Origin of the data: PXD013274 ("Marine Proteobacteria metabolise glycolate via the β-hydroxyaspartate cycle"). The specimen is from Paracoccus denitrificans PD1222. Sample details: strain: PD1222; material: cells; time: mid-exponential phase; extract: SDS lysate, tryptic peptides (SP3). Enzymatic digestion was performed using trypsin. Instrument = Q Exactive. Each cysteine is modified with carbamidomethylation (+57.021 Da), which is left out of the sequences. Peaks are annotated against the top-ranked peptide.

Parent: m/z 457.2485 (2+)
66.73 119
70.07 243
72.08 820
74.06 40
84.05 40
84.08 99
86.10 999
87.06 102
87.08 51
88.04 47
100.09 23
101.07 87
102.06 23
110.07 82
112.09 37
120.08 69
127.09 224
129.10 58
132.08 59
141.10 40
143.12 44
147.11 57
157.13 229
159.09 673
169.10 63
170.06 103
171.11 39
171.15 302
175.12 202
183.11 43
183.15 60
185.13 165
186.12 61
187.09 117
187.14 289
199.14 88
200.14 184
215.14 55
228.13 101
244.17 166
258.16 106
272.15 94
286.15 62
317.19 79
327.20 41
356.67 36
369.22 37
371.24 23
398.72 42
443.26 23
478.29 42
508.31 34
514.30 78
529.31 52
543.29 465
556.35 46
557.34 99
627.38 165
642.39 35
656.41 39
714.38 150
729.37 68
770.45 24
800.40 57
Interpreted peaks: 70.07 [imm P] | 84.05 [imm E-18] | 86.10 [imm L/I] | 102.06 [imm E] | 112.09 [imm R-17] | 157.13 [a2] | 159.09 [imm W] | 175.12 [y1] | 185.13 [b2] | 272.15 [y5(2+)] | 317.19 [y3] | 356.67 [y6-17(2+)] | 543.29 [y5] | 729.37 [y6] | 800.40 [y7]
First choice: IAWPEAAR
Posterior probability: 0.99
Mods: none | Precursor error: +0.8 ppm | Share of listed intensity explained: 42% | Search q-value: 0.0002 | Protein: Adenine deaminase (ade, A1B5X6) | Residues: 383-390 | Taxon: Paracoccus denitrificans | Order taken from the database: P4-E5